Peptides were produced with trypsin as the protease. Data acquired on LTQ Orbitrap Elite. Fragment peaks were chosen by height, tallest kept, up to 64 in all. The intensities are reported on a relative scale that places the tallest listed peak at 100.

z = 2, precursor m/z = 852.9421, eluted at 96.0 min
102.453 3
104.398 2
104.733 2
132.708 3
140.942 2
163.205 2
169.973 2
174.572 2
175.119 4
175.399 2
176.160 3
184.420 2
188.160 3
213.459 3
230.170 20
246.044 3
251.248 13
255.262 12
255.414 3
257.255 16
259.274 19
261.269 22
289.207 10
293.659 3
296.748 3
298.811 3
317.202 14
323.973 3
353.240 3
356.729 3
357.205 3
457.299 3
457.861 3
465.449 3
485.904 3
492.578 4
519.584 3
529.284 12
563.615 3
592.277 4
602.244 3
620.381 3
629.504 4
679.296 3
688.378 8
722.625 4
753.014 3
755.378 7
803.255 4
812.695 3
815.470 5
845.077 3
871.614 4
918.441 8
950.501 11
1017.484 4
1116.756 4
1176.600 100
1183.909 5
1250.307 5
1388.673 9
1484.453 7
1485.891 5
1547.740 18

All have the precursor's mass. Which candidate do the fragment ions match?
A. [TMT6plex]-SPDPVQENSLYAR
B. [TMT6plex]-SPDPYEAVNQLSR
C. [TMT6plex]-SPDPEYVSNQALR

Pick C, [TMT6plex]-SPDPEYVSNQALR.

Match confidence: 99%
Assignments: 1176.600: y10+, 230.170: whole tag, 317.202: b1+, 529.284: b3+, 950.501: y8+, 289.207: a1+, 1388.673: y12+, 918.441: b6+, 688.378: y6+, 755.378: b5+, 175.119: y1+, 602.244: int PDPEY